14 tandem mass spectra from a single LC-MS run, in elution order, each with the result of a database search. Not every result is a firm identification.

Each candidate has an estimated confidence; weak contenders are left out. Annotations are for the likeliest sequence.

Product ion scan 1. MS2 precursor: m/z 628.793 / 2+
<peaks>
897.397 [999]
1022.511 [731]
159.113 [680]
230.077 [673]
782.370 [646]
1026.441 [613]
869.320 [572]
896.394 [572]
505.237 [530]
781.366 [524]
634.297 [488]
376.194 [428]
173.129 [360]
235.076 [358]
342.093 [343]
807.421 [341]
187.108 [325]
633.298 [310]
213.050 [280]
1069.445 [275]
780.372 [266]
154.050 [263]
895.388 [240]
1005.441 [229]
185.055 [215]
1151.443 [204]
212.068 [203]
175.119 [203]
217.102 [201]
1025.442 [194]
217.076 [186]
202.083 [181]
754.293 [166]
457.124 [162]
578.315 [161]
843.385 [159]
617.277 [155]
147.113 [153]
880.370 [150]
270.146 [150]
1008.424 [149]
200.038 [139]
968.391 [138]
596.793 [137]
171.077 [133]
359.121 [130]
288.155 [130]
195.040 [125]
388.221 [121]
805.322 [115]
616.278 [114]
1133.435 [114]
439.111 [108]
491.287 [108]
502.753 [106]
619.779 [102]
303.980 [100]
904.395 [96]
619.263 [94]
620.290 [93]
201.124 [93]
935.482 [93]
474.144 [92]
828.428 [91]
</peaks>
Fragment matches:
147.11,y1 +K
491.29,y5
578.32,y6 +S
807.42,y8 +TQ
935.48,y9 +Q
1022.51,y10 +S
235.08,b2 +SM(ox)
502.75,y10-H2O^2+
171.08,b2-CH4SO
805.32,b8-H2O
596.79,prec-CH4SO^2+
Sequences that fit:
1. SM(ox)SQTQSGSTVK (confidence 0.85)
Elemental formula: C48H85N15O22S; Intensity explained: 15%; Source protein: Protease 1 (P15636); Neutral mass: 1255.571 Da

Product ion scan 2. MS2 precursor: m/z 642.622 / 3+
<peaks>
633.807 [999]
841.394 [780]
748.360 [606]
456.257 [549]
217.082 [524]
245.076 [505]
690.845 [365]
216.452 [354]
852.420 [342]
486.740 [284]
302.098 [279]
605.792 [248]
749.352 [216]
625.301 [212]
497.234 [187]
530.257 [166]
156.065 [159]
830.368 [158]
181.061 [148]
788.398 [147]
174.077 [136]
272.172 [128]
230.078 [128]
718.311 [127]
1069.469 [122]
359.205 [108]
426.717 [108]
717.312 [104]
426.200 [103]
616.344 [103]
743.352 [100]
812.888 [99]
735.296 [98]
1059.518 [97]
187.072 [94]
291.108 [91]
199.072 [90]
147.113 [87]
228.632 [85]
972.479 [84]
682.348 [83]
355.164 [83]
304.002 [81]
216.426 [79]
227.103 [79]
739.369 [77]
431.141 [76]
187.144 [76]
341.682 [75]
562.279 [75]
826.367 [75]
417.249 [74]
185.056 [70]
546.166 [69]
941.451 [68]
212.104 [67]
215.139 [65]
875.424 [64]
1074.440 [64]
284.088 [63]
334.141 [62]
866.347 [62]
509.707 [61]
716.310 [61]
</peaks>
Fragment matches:
359.21,y3 +PSR
456.26,y4 +P
228.63,y4^2+
682.35,y6 +PE
341.68,y6^2+
739.37,y7 +G
852.42,y8 +P(ox)
426.72,y8^2+
562.28,y10^2+ +RD
605.79,y11^2+ +S
690.85,y13^2+ +VA
748.36,y14^2+ +D
812.89,y15^2+ +E
841.39,y16^2+ +G
245.08,b2 +DE
302.10,b3 +G
431.14,b4 +E
546.17,b5 +D
1074.44,b10
284.09,b3-H2O
217.08,a2
187.07,int(EG)
227.10,int(PE)
Sequences that fit:
1. DEGEDVASRDP(ox)GPEPPSR (confidence 0.75)
Neutral mass: 1924.844 Da

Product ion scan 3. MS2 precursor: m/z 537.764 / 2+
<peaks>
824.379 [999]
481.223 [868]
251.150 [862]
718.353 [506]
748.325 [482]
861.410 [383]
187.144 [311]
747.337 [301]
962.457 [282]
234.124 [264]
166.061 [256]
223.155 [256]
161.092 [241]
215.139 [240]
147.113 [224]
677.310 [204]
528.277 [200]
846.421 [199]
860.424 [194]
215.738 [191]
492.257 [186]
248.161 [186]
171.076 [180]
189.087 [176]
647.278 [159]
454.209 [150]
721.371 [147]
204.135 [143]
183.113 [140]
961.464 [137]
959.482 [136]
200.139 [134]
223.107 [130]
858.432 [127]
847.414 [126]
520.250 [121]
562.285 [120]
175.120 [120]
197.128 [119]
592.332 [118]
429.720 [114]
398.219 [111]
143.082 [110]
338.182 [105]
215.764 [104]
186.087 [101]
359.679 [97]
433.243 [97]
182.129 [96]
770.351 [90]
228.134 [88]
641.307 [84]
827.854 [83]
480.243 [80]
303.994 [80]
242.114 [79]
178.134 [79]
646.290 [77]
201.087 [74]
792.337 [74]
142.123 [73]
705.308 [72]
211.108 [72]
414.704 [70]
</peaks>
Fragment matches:
147.11,y1 +K
204.14,y2 +G
433.24,y4 +TQ
562.29,y5 +E
677.31,y6 +D
824.38,y7 +F
481.22,y8^2+ +H
251.15,b2 +LH
398.22,b3 +F
223.16,a2
Sequences that fit:
1. LHFDETQGK (confidence 0.99)
Elemental formula: C47H71N13O16; Intensity explained: 31%; Source protein: Structural maintenance of chromosomes flexible hinge domain-containing protein 1 (SMCHD1, A0AAA9RTW0); Neutral mass: 1073.513 Da

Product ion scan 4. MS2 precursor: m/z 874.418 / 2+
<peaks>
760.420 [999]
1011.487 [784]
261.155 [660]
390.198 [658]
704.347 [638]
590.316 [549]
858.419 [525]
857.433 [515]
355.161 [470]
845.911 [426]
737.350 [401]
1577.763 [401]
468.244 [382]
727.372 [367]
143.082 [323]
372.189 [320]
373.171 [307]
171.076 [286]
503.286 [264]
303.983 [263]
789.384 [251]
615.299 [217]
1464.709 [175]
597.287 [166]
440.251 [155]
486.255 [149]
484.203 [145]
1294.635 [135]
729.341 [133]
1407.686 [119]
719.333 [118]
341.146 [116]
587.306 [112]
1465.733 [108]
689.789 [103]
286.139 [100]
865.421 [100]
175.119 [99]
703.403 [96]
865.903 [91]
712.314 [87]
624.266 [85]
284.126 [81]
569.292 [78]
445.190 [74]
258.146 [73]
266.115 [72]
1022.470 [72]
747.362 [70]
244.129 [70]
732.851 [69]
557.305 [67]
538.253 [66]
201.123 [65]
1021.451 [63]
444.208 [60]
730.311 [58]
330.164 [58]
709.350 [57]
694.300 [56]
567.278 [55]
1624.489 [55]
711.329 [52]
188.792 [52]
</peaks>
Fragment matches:
175.12,y1 +R
557.31,y5
727.37,y7 +P(ox)G
1011.49,y10 +P(ox)GN
1294.64,y13 +P(ox)GL
1407.69,y14 +P(ox)
704.35,y14^2+
1464.71,y15 +G
732.85,y15^2+
1577.76,y16 +P(ox)
789.38,y16^2+
845.91,y17^2+ +P(ox)
171.08,b2 +GP(ox)
284.13,b3 +P(ox)
341.15,b4 +G
624.27,b7 +P(ox)P(ox)G
737.35,b8 +L
1021.45,b11 +P(ox)GN
709.35,y7-H2O
266.12,b3-H2O
719.33,b8-H2O
143.08,a2
865.42,prec-H2O^2+
865.90,prec-NH3^2+
286.14,int(VGE)
567.28,int(P(ox)GP(ox)P(ox)GL)
Sequences that fit:
1. GP(ox)P(ox)GP(ox)P(ox)GLP(ox)GNP(ox)GPVGER (confidence 0.75)
Neutral mass: 1746.821 Da

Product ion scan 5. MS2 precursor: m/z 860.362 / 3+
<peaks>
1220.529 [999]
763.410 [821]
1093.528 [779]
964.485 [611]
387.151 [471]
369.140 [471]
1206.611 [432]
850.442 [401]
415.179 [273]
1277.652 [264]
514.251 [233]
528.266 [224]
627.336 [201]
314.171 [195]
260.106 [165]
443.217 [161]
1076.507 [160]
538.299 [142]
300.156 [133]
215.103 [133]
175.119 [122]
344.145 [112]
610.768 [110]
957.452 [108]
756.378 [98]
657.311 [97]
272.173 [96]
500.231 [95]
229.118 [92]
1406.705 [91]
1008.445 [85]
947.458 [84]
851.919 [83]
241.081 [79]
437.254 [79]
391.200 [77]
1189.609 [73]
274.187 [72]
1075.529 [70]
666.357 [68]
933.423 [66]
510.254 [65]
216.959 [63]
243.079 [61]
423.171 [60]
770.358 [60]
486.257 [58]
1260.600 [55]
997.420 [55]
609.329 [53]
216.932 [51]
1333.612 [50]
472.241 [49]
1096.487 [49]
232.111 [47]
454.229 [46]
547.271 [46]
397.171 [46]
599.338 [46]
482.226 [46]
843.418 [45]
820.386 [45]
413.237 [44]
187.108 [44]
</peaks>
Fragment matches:
391.20,y3 +PM(ox)K
770.36,y7
933.42,y8 +Y
1096.49,y9 +Y
997.42,y17^2+
260.11,b2 +VC(cam)
423.17,b3 +Y
232.11,a2
Sequences that fit:
1. VC(cam)YYYDGDIGNYYYGQGHPM(ox)K (confidence 0.80)
2. VC(cam)YYYDGDIGNYYYGQGHP(ox)MK (confidence 0.10)
Source protein: Histone deacetylase 2 (HDAC2, F1MFZ7); Neutral mass: 2578.064 Da

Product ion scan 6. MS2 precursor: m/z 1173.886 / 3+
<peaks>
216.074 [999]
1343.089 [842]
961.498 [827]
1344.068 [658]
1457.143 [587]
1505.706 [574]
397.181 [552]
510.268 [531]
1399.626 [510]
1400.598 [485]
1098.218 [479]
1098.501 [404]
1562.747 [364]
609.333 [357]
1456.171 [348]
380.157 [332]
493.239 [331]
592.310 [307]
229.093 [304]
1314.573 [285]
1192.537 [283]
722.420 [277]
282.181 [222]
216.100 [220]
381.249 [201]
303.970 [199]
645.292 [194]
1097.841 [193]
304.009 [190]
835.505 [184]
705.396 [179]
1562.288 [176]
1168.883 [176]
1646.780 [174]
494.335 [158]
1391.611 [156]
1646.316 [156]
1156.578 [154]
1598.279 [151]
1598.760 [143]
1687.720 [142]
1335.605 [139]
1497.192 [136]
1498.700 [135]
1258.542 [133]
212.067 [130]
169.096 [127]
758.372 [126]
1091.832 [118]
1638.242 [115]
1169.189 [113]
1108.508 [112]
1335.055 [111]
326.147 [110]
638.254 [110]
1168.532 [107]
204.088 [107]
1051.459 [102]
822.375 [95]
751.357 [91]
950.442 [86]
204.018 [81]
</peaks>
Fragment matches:
638.25,y5
822.38,y7 +AL
950.44,y8 +Q
1192.54,y11 +GAN
1051.46,y18^2+
1314.57,y23^2+
1343.09,y24^2+ +G
1399.63,y25^2+ +I
1456.17,y26^2+ +I
1505.71,y27^2+ +V
229.09,b2 +NN
326.15,b3 +P
397.18,b4 +A
510.27,b5 +I
609.33,b6 +V
722.42,b7 +I
835.51,b8 +I
645.29,y12-H2O^2+
1497.19,y27-NH3^2+
212.07,b2-NH3
380.16,b4-NH3
493.24,b5-NH3
592.31,b6-NH3
705.40,b7-NH3
169.10,int(PA)
282.18,int(PAI)
381.25,int(PAIV)
494.34,int(PAIVI)
Sequences that fit:
1. NNPAIVIIGNNGQIHYDHQNDGANQALSSC(cam)Q(deam)R (confidence 0.85)
Elemental formula: C145H227N49O52S; Intensity explained: 48%; Source protein: Lectin, mannose binding 1 (LMAN1, F1ME46); Neutral mass: 3518.636 Da

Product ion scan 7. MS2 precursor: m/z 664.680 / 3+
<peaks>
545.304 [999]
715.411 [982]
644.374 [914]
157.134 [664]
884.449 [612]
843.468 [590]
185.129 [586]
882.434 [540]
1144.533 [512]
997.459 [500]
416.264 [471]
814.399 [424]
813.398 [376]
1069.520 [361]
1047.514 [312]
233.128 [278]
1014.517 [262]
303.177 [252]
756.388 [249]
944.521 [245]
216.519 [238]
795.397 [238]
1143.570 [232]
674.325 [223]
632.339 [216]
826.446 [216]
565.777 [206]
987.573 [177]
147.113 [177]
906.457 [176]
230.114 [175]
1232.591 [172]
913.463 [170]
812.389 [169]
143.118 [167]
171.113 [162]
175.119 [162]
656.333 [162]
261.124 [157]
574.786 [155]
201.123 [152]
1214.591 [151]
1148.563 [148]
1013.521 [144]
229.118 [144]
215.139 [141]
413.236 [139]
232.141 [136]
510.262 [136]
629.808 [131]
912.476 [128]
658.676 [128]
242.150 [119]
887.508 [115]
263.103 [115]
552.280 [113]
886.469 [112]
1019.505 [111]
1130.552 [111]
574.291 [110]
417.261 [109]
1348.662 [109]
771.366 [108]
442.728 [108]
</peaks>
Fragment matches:
175.12,y1 +R
232.14,y2 +G
303.18,y3 +A
416.26,y4 +I
545.30,y5 +E
644.37,y6 +V
715.41,y7 +A
843.47,y8 +Q
944.52,y9 +T
229.12,b2 +ID
756.39,b6
884.45,b7 +Q
442.73,b7^2+
1047.51,b8 +Y
1148.56,b9 +T
574.79,b9^2+
674.33,b11^2+ +QA
826.45,y8-NH3
413.24,y8-H2O^2+
1130.55,b9-H2O
565.78,b9-H2O^2+
629.81,b10-H2O^2+
201.12,a2
658.68,prec-NH3^3+
143.12,int(AV-CO)
157.13,int(IA-CO)
171.11,int(AV)
185.13,int(IA)
230.11,int(TQ)
242.15,int(IAG)
Sequences that fit:
1. IDERLEQYTQAVEIAGR selected as M+1 (confidence 0.99)
Elemental formula: C85H139N25O30; Intensity explained: 57%; Source protein: Lymphocyte specific protein 1 (LSP1, A0AAA9S939); Neutral mass: 1991.018 Da (M+1 peak)

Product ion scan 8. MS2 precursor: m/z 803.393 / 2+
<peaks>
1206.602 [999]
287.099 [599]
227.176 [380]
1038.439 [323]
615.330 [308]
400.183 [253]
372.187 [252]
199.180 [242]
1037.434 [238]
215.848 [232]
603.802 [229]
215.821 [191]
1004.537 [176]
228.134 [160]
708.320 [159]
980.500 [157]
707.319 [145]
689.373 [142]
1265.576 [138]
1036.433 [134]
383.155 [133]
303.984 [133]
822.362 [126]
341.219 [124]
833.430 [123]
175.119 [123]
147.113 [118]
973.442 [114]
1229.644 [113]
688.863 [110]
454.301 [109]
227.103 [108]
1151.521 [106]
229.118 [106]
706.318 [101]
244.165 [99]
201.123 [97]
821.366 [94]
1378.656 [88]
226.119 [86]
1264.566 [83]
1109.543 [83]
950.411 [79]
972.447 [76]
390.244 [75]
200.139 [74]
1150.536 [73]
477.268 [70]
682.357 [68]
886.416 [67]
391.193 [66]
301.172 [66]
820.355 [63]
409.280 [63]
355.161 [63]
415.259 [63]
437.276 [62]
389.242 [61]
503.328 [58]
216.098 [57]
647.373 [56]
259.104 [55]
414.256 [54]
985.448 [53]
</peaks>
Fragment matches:
147.11,y1 +K
477.27,y5
647.37,y7 +AV
833.43,y9 +GE
980.50,y10 +F
1109.54,y11 +E
1206.60,y12 +P
603.80,y12^2+
287.10,b3 +N(deam)GN
400.18,b4 +L
383.16,b4-NH3
259.10,a3
372.19,a4
Sequences that fit:
1. N(deam)GNLPEFGEAVATASK (confidence 0.80)
2. NGN(deam)LPEFGEAVATASK (confidence 0.20)
Source protein: Talin 1 (TLN1, A0AAA9RW41); Neutral mass: 1604.771 Da

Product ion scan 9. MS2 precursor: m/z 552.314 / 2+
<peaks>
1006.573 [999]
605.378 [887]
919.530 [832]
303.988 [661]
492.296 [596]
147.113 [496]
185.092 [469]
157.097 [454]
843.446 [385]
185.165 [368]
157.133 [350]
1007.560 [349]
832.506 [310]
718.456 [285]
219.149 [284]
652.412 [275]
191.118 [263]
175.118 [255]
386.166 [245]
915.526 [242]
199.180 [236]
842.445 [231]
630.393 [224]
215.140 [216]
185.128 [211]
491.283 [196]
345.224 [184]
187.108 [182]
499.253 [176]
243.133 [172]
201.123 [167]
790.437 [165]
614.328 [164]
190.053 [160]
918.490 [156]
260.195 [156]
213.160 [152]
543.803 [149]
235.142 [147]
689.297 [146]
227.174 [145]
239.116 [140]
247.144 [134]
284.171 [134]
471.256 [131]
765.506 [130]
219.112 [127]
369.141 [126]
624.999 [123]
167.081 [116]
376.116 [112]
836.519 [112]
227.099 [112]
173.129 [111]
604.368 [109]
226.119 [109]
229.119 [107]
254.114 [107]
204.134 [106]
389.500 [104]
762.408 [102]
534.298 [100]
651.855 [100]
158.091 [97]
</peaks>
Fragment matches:
175.12,y1 +R
345.22,y3 +LG
492.30,y4 +F
605.38,y5 +L
718.46,y6 +I
832.51,y7 +N
919.53,y8 +S
1006.57,y9 +S
185.09,b2 +PS
386.17,b4 +SN
499.25,b5 +I
158.09,y1-NH3
167.08,b2-H2O
254.11,b3-H2O
369.14,b4-NH3
157.10,a2
471.26,a5
543.80,prec-NH3^2+
199.18,int(IL-CO)
227.17,int(IL)
Sequences that fit:
1. PSSNILFLGR (confidence 0.99)
Elemental formula: C50H82N14O14; Intensity explained: 44%; Source protein: Leukocyte elastase inhibitor (SERPINB1, Q1JPB0); Neutral mass: 1102.613 Da

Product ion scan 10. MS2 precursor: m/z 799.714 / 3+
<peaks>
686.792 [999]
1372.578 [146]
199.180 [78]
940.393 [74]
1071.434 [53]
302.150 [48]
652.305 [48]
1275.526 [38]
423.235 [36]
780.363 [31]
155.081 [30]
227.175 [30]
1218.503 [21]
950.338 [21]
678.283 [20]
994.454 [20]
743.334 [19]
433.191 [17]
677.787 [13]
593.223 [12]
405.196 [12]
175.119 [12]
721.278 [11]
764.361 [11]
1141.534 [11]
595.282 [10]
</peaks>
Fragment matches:
764.36,y7
994.45,y9 +TE
1141.53,y10 +F
Sequences that fit:
1. FHVGPYGETGPLFTESC(cam)SVSPK selected as M+1 (confidence 0.60)
Neutral mass: 2396.120 Da (M+1 peak)

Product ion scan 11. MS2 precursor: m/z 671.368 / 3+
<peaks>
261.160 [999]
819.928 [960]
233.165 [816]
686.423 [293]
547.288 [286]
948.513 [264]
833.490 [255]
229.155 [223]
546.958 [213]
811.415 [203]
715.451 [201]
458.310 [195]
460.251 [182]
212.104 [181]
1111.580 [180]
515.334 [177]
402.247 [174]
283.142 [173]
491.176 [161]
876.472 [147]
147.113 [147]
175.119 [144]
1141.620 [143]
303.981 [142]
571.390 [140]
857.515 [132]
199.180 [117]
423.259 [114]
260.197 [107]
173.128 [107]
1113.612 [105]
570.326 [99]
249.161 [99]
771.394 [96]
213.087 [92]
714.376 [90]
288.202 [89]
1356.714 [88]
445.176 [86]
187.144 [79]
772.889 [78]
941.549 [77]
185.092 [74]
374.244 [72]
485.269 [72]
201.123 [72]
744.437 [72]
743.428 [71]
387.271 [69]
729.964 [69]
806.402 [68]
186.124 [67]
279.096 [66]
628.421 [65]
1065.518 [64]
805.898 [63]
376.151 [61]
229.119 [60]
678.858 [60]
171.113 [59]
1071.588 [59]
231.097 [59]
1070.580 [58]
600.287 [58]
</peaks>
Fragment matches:
147.11,y1 +K
260.20,y2 +L
423.26,y3 +Y
570.33,y4 +F
941.55,y7 +SK(cam)V
1070.58,y8 +E
1141.62,y9 +A
1356.71,y11 +SQ
678.86,y11^2+
714.38,y12^2+ +A
771.39,y13^2+ +N
819.93,y14^2+ +P
876.47,y15^2+ +I
261.16,b2 +FL
374.24,b3 +I
811.42,y14-NH3^2+
233.17,a2
212.10,int(PN)
283.14,int(PNA)
1071.59,y8 13C
Sequences that fit:
1. FLIPNASQAESK(cam)VFYLK (confidence 0.70)
Neutral mass: 2011.082 Da

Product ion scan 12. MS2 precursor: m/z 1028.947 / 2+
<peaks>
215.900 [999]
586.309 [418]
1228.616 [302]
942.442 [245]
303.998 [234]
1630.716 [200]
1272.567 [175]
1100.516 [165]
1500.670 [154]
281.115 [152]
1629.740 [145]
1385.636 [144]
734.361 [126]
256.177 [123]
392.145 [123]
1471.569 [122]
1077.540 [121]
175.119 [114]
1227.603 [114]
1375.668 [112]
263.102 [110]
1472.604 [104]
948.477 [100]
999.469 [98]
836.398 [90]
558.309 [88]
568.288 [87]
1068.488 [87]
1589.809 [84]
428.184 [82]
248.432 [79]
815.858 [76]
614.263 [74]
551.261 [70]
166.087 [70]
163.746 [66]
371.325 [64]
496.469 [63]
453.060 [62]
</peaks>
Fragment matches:
166.09,y1 +F
281.12,y2 +D
428.18,y3 +F
1471.57,y14
256.18,b2 +RV
586.31,b5 +WGS
942.44,b9
999.47,b10 +G
1100.52,b11 +T
1272.57,b13 +GD
1385.64,b14 +L
1500.67,b15 +D
1629.74,b16 +E
263.10,y2-H2O
568.29,b5-H2O
392.15,int(DEF)
Sequences that fit:
1. RVWGSP(ox)GGEGTGDLDEFDF (confidence 0.70)
Neutral mass: 2055.879 Da

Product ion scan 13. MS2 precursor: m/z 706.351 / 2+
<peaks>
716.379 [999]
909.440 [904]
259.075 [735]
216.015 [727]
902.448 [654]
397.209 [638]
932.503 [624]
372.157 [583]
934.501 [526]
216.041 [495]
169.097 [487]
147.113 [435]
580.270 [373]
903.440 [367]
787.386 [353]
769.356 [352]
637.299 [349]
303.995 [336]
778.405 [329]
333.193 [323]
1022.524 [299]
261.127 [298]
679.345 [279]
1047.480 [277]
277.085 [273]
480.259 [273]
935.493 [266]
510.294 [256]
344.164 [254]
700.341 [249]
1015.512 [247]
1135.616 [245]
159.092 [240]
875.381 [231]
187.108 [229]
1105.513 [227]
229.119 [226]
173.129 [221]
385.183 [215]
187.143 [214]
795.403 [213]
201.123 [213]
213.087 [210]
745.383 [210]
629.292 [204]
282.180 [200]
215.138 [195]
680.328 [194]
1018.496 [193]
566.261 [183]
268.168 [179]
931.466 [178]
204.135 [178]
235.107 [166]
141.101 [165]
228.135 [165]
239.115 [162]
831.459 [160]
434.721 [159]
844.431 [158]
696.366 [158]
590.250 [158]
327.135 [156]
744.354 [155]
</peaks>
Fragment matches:
147.11,y1 +K
333.19,y2 +W
480.26,y3 +F
795.40,y6 +SDI
909.44,y7 +N
1022.52,y8 +I
1135.62,y9 +L
277.09,b2 +EM(ox)
213.09,b2-CH4SO
259.08,b2-H2O
372.16,b3-H2O
1015.51,b9-CH4SO
159.09,Imm-W
Sequences that fit:
1. EM(ox)LINSDIFWK (confidence 0.99)
Elemental formula: C65H98N14O19S; Intensity explained: 25%; Source protein: 2-hydroxyacyl-CoA lyase 2 (ILVBL, A6QQT9); Neutral mass: 1410.687 Da

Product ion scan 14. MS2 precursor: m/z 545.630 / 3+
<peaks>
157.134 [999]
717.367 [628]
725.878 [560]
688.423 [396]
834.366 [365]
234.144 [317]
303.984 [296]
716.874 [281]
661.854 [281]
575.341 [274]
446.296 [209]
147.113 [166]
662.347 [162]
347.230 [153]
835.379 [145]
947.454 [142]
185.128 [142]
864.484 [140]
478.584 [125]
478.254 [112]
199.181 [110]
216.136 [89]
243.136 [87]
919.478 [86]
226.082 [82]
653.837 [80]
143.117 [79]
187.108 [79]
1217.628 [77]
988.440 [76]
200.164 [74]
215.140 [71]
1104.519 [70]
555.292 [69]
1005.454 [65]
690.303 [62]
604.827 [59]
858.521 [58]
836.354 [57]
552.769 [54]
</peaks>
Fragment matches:
147.11,y1 +K
234.14,y2 +S
347.23,y3 +L
446.30,y4 +V
575.34,y5 +E
688.42,y6 +L
858.52,y8 +GI
555.29,y10^2+ +ND(na)
604.83,y11^2+ +V
661.85,y12^2+ +N
725.88,y13^2+ +Q
185.13,b2 +AI
834.37,b8
947.45,b9 +I
216.14,y2-H2O
215.14,y4-NH3^2+
716.87,y13-H2O^2+
717.37,y13-NH3^2+
157.13,a2
243.14,int(LE)
Sequences that fit:
1. AIQNVNDGILEVLSK + a sodium ion in place of a proton (+21.982 Da) (site open) (confidence 0.90)
Neutral mass: 1633.868 Da

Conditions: Taxonomy: Bos taurus. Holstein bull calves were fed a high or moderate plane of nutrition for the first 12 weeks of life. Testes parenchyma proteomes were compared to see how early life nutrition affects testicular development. Sample conditions: material: testes parenchyma. Proteins were subjected to digestion with trypsin. Which instrument and fragmentation? Q Exactive and HCD.